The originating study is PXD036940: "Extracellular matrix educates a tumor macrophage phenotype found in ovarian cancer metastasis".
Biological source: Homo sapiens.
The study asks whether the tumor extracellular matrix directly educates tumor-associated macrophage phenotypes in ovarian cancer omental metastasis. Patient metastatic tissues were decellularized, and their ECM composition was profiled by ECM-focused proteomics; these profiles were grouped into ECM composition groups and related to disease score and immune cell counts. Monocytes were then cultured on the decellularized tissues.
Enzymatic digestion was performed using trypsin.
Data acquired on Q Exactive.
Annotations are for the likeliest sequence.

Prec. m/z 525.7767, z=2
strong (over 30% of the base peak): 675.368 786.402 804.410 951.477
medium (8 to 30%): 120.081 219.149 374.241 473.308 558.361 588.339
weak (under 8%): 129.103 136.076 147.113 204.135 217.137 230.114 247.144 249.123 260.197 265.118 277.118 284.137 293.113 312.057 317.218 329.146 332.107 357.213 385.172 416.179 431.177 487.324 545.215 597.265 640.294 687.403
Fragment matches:
- y(1), 147.113
- y(2), 260.197
- y(3), 374.241
- y(4), 473.308
- y(5), 588.339
- y(6), 675.368
- y(7), 804.410
- y(8), 951.477
- b(2), 247.144
- y(1)-H2O, 129.103
- y(3)-NH3, 357.213
- y(7)-H2O, 786.402
- a(2), 219.149
- int. FE-CO, 249.123
- int. FE, 277.118
- int. DVN, 329.146
- int. ESD, 332.107
- int. SDVN, 416.179
- int. ESDV, 431.177
- immonium F, 120.081
First choice: VFESDVNLK [0.99]
PTMs: none; Molecular formula: C47H75N11O16; Monoisotopic mass: 1049.5393 Da; Precursor mass error: -0.5 ppm; Bonds covered: 8 of 8; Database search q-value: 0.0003; Neutral mass: 1049.539 Da; Residues the ladder does not order: none